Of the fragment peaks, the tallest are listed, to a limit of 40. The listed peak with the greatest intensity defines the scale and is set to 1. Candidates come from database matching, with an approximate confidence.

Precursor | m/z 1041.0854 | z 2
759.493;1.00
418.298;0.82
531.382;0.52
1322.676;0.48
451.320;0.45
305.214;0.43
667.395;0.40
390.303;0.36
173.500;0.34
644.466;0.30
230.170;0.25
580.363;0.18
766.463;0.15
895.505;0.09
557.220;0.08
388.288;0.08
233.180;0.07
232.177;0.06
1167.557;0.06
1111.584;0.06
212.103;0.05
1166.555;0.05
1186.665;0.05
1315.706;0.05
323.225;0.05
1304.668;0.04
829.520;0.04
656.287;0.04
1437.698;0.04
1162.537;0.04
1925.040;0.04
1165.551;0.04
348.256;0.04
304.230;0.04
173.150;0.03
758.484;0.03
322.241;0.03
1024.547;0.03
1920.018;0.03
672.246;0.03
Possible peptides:
1. (+304.21)-ILLDPNSEEVSEK(+304.21) (prob. 99%)
Modified residues: a TMTpro tag on the N-terminus and a TMTpro tag on K13
Formula: C79[13C]14H155N17[15N]4O31
Calculated monoisotopic mass: 2080.1549 Da
Mass error: +0.6 ppm
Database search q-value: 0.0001
Observed mass: 2080.156 Da
Residues whose order the peaks leave open: P5-N6
Annotated peaks: {"y1": 451.320, "y2": 580.363, "y3": 667.395, "y4": 766.463, "y5": 895.505, "y6": 1024.547, "y7": 1111.584, "y9": 1322.676, "y10": 1437.698, "b1": 418.298, "b2": 531.382, "b3": 644.466, "b4": 759.493, "b8": 1186.665, "b9": 1315.706, "y9-H2O": 1304.668, "a1": 390.303, "int. PN": 212.103, "int. PNSEE": 557.220, "int. PNSEEV": 656.287, "tag ion": 305.214}

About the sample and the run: The sample was sourced from Rattus norvegicus. Digest: trypsin. Mass spectrometer Orbitrap Fusion, fragmentation HCD.